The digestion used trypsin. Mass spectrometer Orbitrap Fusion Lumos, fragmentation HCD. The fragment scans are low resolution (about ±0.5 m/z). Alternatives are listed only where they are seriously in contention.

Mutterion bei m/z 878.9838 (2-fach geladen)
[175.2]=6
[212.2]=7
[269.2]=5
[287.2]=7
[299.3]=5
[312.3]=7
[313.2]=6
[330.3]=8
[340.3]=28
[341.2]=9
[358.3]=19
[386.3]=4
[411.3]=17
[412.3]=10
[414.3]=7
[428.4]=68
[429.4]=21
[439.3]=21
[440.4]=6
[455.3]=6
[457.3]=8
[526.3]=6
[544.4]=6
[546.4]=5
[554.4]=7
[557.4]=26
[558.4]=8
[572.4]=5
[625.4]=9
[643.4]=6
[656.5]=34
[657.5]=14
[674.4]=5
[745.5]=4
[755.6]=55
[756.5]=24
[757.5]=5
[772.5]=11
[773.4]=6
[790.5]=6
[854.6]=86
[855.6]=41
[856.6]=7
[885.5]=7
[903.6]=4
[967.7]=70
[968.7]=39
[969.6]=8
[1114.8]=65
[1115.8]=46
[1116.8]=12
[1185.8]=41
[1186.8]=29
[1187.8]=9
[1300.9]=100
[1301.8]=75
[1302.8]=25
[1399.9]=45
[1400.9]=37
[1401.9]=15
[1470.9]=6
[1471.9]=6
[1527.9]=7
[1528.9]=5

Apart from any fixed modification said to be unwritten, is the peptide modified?
No, nothing to report.

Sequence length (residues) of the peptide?
The peptide is 18 residues long.

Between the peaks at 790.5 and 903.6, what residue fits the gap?
Here the gap is 113.1, a match for leucine or isoleucine (L/I) with its residue mass of 113.1.

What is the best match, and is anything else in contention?
GTAGAVDAFIVVVEPGVR
Confidence: 0.99

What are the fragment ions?
175.2 → y1
428.4 → y4
557.4 → y5
656.5 → y6
755.6 → y7
854.6 → y8
967.7 → y9
1114.8 → y10
1185.8 → y11
1300.9 → y12
1399.9 → y13
1470.9 → y14
1527.9 → y15
287.2 → b4
358.3 → b5
457.3 → b6
572.4 → b7
643.4 → b8
790.5 → b9
903.6 → b10
411.3 → y4-NH3
212.2 → b3-H2O
269.2 → b4-H2O
340.3 → b5-H2O
439.3 → b6-H2O
554.4 → b7-H2O
625.4 → b8-H2O
772.5 → b9-H2O
885.5 → b10-H2O
330.3 → a5
544.4 → a7
558.4 → y5 isotope
657.5 → y6 isotope
756.5 → y7 isotope
773.4 → b9-H2O isotope
855.6 → y8 isotope
968.7 → y9 isotope
1115.8 → y10 isotope
1186.8 → y11 isotope
1301.8 → y12 isotope
1400.9 → y13 isotope
1471.9 → y14 isotope
1528.9 → y15 isotope

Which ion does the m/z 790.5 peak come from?
You are looking at b9 at m/z 790.5, which corresponds to the first 9 residues (GTAGAVDAF), charge 1+.

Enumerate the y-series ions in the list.
y1, y4, y5, y6, y7, y8, y9, y10, y11, y12, y13, y14 and y15.

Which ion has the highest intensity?
You are looking at y12 at m/z 1300.9, which corresponds to the last 12 residues (DAFIVVVEPGVR), charge 1+.